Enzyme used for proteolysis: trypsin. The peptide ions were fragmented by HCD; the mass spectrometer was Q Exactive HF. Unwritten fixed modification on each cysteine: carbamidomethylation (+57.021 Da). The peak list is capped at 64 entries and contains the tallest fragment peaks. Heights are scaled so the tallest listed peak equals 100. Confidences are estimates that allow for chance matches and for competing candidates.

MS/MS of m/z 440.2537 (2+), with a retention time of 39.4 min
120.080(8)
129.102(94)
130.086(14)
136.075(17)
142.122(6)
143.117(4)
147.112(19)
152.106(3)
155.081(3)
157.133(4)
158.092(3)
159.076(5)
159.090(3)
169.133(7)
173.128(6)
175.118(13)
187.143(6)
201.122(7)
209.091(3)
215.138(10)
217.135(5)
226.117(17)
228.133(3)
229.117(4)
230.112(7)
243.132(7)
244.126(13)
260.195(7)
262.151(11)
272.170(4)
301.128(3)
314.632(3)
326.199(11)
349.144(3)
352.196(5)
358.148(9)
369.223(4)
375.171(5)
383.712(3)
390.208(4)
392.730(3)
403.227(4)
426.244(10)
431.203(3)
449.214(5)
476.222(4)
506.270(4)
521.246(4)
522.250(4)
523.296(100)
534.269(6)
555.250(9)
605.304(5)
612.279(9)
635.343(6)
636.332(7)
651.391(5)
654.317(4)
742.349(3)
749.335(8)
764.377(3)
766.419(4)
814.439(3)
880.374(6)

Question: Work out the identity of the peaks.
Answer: 175.118 (y1); 272.170 (y2); 369.223 (y3); 426.244 (y4); 523.296 (y5); 262.151 (y5 2+); 651.391 (y6); 326.199 (y6 2+); 766.419 (y7); 383.712 (y7 2+); 229.117 (b2); 158.092 (y1-NH3); 352.196 (y3-NH3); 506.270 (y5-NH3); 201.122 (a2)

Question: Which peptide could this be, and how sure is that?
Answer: LDKPGPPR - 99%

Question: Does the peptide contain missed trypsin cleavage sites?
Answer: No site was missed.